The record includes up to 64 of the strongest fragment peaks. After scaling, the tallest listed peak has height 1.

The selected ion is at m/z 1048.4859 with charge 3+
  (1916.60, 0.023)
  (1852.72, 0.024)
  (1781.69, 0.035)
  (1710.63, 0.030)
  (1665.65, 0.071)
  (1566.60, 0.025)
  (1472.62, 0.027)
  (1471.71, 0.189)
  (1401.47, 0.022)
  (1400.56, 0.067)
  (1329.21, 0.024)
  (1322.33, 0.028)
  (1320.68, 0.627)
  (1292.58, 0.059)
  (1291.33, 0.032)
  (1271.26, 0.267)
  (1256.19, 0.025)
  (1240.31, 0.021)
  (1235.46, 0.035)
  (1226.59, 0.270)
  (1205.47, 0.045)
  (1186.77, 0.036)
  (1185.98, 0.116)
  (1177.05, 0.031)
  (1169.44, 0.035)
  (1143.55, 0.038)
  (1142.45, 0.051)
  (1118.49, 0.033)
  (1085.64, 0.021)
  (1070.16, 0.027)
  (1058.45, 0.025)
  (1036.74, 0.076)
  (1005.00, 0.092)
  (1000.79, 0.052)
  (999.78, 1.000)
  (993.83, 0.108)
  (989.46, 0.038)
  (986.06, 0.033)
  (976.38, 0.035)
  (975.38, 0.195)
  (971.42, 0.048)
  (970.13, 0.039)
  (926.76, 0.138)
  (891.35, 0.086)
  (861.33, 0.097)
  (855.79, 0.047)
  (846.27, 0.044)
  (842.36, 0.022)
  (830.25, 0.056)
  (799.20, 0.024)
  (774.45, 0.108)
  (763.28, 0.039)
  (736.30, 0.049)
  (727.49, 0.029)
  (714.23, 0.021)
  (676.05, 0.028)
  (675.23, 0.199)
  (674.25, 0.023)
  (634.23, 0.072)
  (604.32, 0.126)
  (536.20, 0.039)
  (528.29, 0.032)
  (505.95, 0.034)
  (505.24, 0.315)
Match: (+229.16)-VEGEESPADPAAAAASSNSDGGNPVAMQER (90%)
Theoretical neutral mass: 3142.4312 Da
Share of listed intensity explained: 6%
Protein: Protein phosphatase 1B (Ppm1b, Q99NF7)
Position in protein: 423-452
Neutral mass: 3142.436 Da
Order not shown by the fragments: V1-E5, P7-S19, D20-N23, P24-V25, M27-R30
Identified fragments:
  (1916.60, 0.023) unknown
  (1852.72, 0.024) unknown
  (1781.69, 0.035) unknown
  (1710.63, 0.030) unknown
  (1665.65, 0.071) unknown
  (1566.60, 0.025) unknown
  (1472.62, 0.027) unknown
  (1471.71, 0.189) unknown
  (1401.47, 0.022) unknown
  (1400.56, 0.067) unknown
  (1329.21, 0.024) unknown
  (1322.33, 0.028) unknown
  (1320.68, 0.627) unknown
  (1292.58, 0.059) unknown
  (1291.33, 0.032) b26^2
  (1271.26, 0.267) unknown
  (1256.19, 0.025) unknown
  (1240.31, 0.021) unknown
  (1235.46, 0.035) unknown
  (1226.59, 0.270) unknown
  (1205.47, 0.045) unknown
  (1186.77, 0.036) unknown
  (1185.98, 0.116) y25^2
  (1177.05, 0.031) unknown
  (1169.44, 0.035) unknown
  (1143.55, 0.038) unknown
  (1142.45, 0.051) y24^2
  (1118.49, 0.033) unknown
  (1085.64, 0.021) unknown
  (1070.16, 0.027) unknown
  (1058.45, 0.025) unknown
  (1036.74, 0.076) unknown
  (1005.00, 0.092) unknown
  (1000.79, 0.052) unknown
  (999.78, 1.000) unknown
  (993.83, 0.108) unknown
  (989.46, 0.038) unknown
  (986.06, 0.033) b19^2
  (976.38, 0.035) unknown
  (975.38, 0.195) unknown
  (971.42, 0.048) unknown
  (970.13, 0.039) unknown
  (926.76, 0.138) unknown
  (891.35, 0.086) unknown
  (861.33, 0.097) unknown
  (855.79, 0.047) unknown
  (846.27, 0.044) unknown
  (842.36, 0.022) unknown
  (830.25, 0.056) y7
  (799.20, 0.024) unknown
  (774.45, 0.108) unknown
  (763.28, 0.039) unknown
  (736.30, 0.049) unknown
  (727.49, 0.029) unknown
  (714.23, 0.021) unknown
  (676.05, 0.028) unknown
  (675.23, 0.199) unknown
  (674.25, 0.023) unknown
  (634.23, 0.072) y5
  (604.32, 0.126) unknown
  (536.20, 0.039) unknown
  (528.29, 0.032) unknown
  (505.95, 0.034) unknown
  (505.24, 0.315) unknown

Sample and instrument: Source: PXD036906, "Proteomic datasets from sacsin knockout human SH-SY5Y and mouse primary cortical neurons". The specimen is from Mus musculus. Protease used: trypsin. The spectra were recorded with CID fragmentation. MS2 resolution: low (0.5 m/z tolerance).